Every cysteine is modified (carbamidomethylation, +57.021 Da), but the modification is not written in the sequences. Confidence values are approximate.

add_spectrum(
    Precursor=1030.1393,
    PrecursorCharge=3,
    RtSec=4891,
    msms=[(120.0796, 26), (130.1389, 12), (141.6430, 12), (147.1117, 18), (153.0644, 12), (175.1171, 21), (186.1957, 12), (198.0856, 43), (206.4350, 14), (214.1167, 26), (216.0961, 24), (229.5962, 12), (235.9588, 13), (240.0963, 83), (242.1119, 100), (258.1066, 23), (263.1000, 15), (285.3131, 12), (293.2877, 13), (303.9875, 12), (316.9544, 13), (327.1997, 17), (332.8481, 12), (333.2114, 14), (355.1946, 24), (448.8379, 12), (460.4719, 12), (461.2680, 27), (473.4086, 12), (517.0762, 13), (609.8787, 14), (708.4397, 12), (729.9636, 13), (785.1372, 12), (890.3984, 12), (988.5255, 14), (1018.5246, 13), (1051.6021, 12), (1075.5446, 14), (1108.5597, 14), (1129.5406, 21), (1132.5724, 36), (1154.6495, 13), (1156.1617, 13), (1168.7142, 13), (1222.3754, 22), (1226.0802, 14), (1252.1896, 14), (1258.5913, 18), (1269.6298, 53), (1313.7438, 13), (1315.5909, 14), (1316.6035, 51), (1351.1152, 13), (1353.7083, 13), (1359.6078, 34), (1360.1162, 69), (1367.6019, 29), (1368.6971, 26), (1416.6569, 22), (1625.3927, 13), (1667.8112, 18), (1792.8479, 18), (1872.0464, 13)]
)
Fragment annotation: 147.11 (y1+), 333.21 (y3+), 461.27 (y4+), 1018.52 (y9+), 1132.57 (y10+), 1269.63 (y11+), 1368.70 (y12+), 1129.54 (y20++), 1258.59 (y22++), 1359.61 (y24++), 258.11 (b2+), 240.10 (b2-H2O+), 1360.12 (y24++ isotope)
First choice: [Acetyl]-TNISDEESEQATEMLVHNAQNLMQSVK
Estimated probability: 90%
Not ruled out: -
Calculated mass: 3087.4125 Da
Share of listed intensity explained: 32%
Bond coverage: 11 of 26
Species: Homo sapiens
Precursor neutral mass: 3087.396 Da
Order not fixed by the main ion series: T1-N2, S4-D5, S8-L15, A19-M23, S25-V26

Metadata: The analysed material came from Homo sapiens. The sample: clinical group: histologically normal; time: adult; material: ovary; extract: SDS-PAGE gel protein fractionation; method: gel fractionation, LTQ Orbitrap Elite; fraction: 07. Protease used: trypsin. Method used for fragmentation: HCD.